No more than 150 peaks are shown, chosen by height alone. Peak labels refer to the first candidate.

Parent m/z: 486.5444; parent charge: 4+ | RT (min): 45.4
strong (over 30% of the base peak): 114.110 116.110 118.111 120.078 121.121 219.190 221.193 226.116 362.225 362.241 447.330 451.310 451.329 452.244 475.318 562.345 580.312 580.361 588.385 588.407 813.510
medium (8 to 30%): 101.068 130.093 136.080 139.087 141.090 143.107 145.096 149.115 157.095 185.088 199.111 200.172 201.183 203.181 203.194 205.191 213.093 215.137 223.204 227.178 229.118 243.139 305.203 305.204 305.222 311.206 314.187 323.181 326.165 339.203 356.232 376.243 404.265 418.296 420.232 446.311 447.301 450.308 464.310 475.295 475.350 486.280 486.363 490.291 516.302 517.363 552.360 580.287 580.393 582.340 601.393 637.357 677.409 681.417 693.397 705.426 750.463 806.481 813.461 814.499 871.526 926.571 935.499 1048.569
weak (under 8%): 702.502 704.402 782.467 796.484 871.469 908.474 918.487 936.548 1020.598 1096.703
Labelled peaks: 451.310 y1+ +K(itraq8); 580.361 y2+ +E; 681.417 y3+ +T; 782.467 y4+ +T; 452.244 b1+ +(itraq8)-M(ox); 580.312 b2+ +Q; 693.397 b3+ +L; 806.481 b4+ +L; 935.499 b5+ +E; 562.345 y2-H2O+; 871.526 b5-CH4SO+; 918.487 b5-NH3+; 114.110 reporter; 116.110 reporter; 118.111 reporter; 121.121 reporter
Sequence: (itraq8)-M(ox)QLLEIITTEK(itraq8), probability 0.90
Mods: an iTRAQ 8-plex tag on the N-terminus, oxidation on M1 and an iTRAQ 8-plex tag on K11
Precursor error: +11.0 ppm
Explained intensity: 29%
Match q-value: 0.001
Protein: enoyl-CoA hydratase (HADHA, A0ABI7XMS2)
Protein positions: 506-516
Neutral mass: 1942.148 Da
Order not shown by the fragments: none

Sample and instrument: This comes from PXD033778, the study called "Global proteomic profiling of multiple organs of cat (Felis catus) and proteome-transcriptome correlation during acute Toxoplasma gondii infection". Sample source (organism): Felis catus. Recorded for this sample: time: 7 days post-infection. Proteolysis: trypsin. Data acquired on TripleTOF 5600.